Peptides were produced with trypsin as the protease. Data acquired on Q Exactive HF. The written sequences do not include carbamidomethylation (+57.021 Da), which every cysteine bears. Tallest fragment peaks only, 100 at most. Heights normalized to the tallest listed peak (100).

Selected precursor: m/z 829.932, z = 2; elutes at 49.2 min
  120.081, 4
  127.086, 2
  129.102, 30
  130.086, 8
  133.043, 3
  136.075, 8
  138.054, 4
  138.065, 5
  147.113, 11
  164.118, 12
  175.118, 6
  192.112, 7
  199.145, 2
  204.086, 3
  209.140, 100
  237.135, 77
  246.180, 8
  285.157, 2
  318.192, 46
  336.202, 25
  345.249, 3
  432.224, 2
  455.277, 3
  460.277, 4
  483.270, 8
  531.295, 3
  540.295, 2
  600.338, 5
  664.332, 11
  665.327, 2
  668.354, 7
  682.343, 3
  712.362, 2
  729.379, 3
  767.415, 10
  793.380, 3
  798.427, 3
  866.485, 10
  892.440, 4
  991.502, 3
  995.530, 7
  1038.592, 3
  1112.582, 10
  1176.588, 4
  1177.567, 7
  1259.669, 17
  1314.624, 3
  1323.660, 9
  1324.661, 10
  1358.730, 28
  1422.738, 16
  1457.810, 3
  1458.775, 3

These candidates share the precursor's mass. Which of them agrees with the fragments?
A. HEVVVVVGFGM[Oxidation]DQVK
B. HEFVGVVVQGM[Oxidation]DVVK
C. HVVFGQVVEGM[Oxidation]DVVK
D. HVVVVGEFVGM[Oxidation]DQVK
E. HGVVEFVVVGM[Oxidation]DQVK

Option C: HVVFGQVVEGM[Oxidation]DVVK.

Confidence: very strong
Peak assignments:
| m/z | ion |
|---|---|
| 120.08 | imm. F |
| 129.10 | y1-H2O+ |
| 130.09 | y1-NH3+ |
| 147.11 | y1+ |
| 199.15 | internal-VV |
| 209.14 | a2+ |
| 237.14 | b2+ |
| 246.18 | y2+ |
| 285.16 | internal-GQV |
| 318.19 | b3-H2O+ |
| 336.20 | b3+ |
| 345.25 | y3+ |
| 432.22 | internal-VFGQ |
| 455.28 | a4+ |
| 460.28 | y4+ |
| 483.27 | b4+ |
| 540.30 | b5+ |
| 600.34 | y6-CH4SO+ |
| 664.33 | y6+ |
| 668.35 | b6+ |
| 729.38 | y7-CH4SO+ |
| 767.42 | b7+ |
| 793.38 | y7+ |
| 866.49 | b8+ |
| 892.44 | y8+ |
| 991.50 | y9+ |
| 995.53 | b9+ |
| 1176.59 | y11+ |
| 1259.67 | y12-CH4SO+ |
| 1314.62 | b12+ |
| 1323.66 | y12+ |
| 1324.66 | y12+ iso1 |
| 1358.73 | y13-CH4SO+ |
| 1422.74 | y13+ |